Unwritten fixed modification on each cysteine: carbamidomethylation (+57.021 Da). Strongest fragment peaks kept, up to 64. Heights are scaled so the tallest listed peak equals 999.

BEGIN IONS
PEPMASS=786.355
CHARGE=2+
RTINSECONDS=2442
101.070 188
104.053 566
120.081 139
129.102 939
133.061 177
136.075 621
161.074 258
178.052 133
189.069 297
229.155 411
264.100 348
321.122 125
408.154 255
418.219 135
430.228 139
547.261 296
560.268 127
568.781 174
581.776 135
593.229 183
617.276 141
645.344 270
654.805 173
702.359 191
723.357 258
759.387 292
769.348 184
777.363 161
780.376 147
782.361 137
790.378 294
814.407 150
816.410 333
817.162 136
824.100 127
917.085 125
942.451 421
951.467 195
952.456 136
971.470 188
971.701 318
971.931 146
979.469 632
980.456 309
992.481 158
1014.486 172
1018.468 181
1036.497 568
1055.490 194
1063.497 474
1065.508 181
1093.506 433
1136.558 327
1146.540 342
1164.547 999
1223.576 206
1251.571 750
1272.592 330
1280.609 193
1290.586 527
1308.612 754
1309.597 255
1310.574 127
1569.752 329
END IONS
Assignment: NFRGGLGGGYGGASGMGG - 99%
Modified residues: none
Molecular formula: C65H98N22O22S
Cleavages seen: 13 of 17
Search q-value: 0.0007
Taxon: Homo sapiens
Peak identities:
ion	m/z
imm M	104.053
imm F	120.081
y2	133.061
imm Y	136.075
int(GM-CO)	161.074
int(GM)	189.069
y3	264.100
y4	321.122
y5	408.154
b3	418.219
b12^2	547.261
y8	593.229
b6	645.344
b15^2	654.805
b7	702.359
b8	759.387
b9	816.410
b10	979.469
b11-H2O	1018.468
b11	1036.497
b12	1093.506
a13	1136.558
b13-H2O	1146.540
b13	1164.547
b14	1251.571
a15	1280.609
b15-H2O	1290.586
b15	1308.612
y16	1310.574

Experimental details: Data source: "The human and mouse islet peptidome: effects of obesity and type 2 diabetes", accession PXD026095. Species listed for the study: Homo sapiens and Mus musculus. Was there a digestion step? No, the peptides were measured without protease treatment. Instrument of acquisition: Q Exactive.